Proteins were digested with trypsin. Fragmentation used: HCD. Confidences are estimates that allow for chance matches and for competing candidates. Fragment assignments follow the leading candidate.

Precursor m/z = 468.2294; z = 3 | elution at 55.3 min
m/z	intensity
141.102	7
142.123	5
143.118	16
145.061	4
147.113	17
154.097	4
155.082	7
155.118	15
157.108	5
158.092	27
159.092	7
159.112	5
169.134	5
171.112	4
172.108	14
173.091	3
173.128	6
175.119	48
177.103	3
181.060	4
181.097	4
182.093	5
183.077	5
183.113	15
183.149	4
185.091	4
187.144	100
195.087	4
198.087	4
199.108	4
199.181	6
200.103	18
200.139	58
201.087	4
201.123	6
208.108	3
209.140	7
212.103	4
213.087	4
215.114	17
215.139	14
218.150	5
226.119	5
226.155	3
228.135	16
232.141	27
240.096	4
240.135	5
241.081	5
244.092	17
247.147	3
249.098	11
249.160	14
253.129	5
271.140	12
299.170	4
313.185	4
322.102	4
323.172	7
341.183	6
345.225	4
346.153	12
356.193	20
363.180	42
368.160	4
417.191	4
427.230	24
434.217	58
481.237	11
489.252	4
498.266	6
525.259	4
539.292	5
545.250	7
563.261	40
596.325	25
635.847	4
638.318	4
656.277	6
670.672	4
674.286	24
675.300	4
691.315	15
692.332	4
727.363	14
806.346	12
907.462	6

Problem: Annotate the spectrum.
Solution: y1 (175.12); y2 (232.14); y3 (363.18); y3++ (182.09); y4 (434.22); y5 (563.26); y6 (691.32); y7 (806.35); b2 (228.14); b3 (356.19); b4 (427.23); b5 (498.27); y1-H2O (157.11); y1-NH3 (158.09); y2-NH3 (215.11); y3-NH3 (346.15); y4-NH3 (417.19); y5-H2O (545.25); y6-NH3 (674.29); b5-NH3 (481.24); a2 (200.14); internal AV-CO (143.12); internal AV (171.11); internal QA-CO (172.11); internal EA-CO (173.09); internal EA-H2O (183.08); internal QA (200.10); internal EA (201.09); internal DQ (244.09); internal QAA (271.14); internal IQA (313.19)

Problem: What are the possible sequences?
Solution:
- NIQAAVDQEAMGR | 0.99